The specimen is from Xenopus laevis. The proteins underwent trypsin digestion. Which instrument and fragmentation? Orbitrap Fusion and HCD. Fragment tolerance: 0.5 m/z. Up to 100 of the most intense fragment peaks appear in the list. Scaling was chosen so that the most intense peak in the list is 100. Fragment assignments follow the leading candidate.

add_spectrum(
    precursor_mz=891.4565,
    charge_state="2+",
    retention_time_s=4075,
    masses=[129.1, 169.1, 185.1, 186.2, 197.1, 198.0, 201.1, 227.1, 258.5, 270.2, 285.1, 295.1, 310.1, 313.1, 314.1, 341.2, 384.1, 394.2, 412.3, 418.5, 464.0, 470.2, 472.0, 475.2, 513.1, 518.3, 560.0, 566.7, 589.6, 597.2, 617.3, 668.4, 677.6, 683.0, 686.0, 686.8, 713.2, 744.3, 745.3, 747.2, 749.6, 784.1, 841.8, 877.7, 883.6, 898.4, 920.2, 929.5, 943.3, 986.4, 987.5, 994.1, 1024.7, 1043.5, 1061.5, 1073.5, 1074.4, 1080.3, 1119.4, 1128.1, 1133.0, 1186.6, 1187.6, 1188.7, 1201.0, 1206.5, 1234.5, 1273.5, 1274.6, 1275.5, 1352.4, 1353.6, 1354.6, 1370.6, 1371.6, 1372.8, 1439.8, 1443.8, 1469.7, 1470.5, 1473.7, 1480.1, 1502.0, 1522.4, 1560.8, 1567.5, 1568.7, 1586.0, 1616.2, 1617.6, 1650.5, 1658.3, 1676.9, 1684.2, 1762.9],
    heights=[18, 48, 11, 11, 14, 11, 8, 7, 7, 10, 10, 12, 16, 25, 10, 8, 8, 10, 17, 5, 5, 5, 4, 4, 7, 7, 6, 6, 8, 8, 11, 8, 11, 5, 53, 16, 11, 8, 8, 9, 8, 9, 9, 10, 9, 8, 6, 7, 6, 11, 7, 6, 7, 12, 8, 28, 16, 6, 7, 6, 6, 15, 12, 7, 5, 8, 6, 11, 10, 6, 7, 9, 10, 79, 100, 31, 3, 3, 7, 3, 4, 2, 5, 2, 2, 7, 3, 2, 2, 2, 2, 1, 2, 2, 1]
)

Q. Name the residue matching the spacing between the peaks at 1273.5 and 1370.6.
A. That is a gap of 97.1, so it matches proline (P) (residue mass 97.1).

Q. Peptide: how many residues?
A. The peptide has 17 residues.

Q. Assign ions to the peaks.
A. 310.1: y2, 597.2: y5, 744.3: y6, 986.4: y8, 1073.5: y9, 1186.6: y10, 1273.5: y11, 1370.6: y12, 686.0: y12 2+, 1469.7: y13, 784.1: y14 2+, 313.1: b4, 412.3: b5, 129.1: y1-H2O, 1353.6: y12-NH3, 295.1: b4-H2O, 394.2: b5-H2O, 285.1: a4, 384.1: a5, 987.5: y8 isotope, 1074.4: y9 isotope, 1187.6: y10 isotope, 1274.6: y11 isotope, 1470.5: y13 isotope

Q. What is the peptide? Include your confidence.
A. {"GSAPVPSLSQNFSSLYK": 0.99}

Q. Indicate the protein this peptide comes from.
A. Transcription termination factor 2 (ttf2.S, A0A8J0UIA0), residues 522 to 538; it is shared, with other genes numbering 1.

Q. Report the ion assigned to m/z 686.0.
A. The ion y12 2+ gives the peak at m/z 686.0; it corresponds to the last 12 residues (PSLSQNFSSLYK), charge 2+.

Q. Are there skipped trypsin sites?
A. No.